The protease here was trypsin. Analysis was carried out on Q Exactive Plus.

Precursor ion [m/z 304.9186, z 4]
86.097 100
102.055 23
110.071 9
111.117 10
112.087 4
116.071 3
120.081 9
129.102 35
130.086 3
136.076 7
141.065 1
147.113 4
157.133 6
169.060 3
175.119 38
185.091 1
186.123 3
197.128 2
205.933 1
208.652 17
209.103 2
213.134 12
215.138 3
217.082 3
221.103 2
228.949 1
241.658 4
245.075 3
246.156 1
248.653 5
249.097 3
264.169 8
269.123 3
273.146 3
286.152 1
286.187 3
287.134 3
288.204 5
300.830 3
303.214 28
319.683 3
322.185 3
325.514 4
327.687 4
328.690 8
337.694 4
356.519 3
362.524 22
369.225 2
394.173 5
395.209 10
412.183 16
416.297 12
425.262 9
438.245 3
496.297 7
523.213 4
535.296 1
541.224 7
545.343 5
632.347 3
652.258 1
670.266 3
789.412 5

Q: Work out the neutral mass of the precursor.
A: In daltons, 1215.645, from (m/z − 1.00728) × 4.

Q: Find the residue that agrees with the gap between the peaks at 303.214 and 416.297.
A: The gap is 113.083, which matches leucine or isoleucine (L/I), residue mass 113.084.

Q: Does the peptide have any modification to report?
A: None.

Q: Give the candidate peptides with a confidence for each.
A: IEGKDEEIKR
Probability: 99%
Also possible: -

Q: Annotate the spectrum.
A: immonium L/I = 86.097, immonium E = 102.055, immonium R-NH3 = 112.087, y1 = 175.119, int. GK = 186.123, y3 2+ = 208.652, a2 = 215.138, int. DE-CO = 217.082, int. DE = 245.075, y4-H2O 2+ = 264.169, y2-NH3 = 286.187, y2 = 303.214, y8 3+ = 325.514, y5-H2O 2+ = 328.690, y5 2+ = 337.694, y6 2+ = 395.209, y3 = 416.297, y4 = 545.343, y6 = 789.412

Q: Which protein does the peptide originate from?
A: Leucine zipper protein 1 (Luzp1, Q8R4U7), residues 75 to 84.

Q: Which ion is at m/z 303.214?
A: For m/z 303.214, the assignment is y2: the last 2 residues (KR), charge 1+.

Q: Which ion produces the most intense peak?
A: It is immonium L/I at m/z 86.097: the immonium ion of leucine or isoleucine.